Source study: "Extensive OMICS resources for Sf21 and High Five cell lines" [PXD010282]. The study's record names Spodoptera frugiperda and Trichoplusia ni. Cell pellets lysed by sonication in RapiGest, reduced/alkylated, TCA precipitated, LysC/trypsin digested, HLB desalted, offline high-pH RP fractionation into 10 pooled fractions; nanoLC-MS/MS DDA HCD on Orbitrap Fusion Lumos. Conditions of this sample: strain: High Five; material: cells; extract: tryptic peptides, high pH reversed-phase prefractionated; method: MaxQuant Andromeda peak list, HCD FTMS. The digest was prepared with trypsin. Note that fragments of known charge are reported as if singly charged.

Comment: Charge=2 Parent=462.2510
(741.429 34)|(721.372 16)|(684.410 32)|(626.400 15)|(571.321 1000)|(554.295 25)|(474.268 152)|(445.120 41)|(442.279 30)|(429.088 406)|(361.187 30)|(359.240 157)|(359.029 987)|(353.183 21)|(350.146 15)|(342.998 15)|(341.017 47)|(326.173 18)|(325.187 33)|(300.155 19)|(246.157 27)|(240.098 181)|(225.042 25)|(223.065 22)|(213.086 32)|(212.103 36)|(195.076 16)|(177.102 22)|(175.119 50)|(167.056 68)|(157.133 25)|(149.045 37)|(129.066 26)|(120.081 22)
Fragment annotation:
y(1) +R	175.119
y(2) +A	246.157
y(3) +L	359.240
y(4) +D	474.268
y(5) +P	571.321
y(6) +I	684.410
b(2) +(pyro)-QQ	240.098
b(3) +I	353.183
y(5)-NH3	554.295
a(2)	212.103
a(3)	325.187
int PD	213.086
int DLA	300.155
int IPD	326.173
Match: (pyro)-QQIPDLAR
Chance of being right: 99%
Lower-ranked matches: none in contention
Precursor error: +0.2 ppm | Neutral mass: 922.487 Da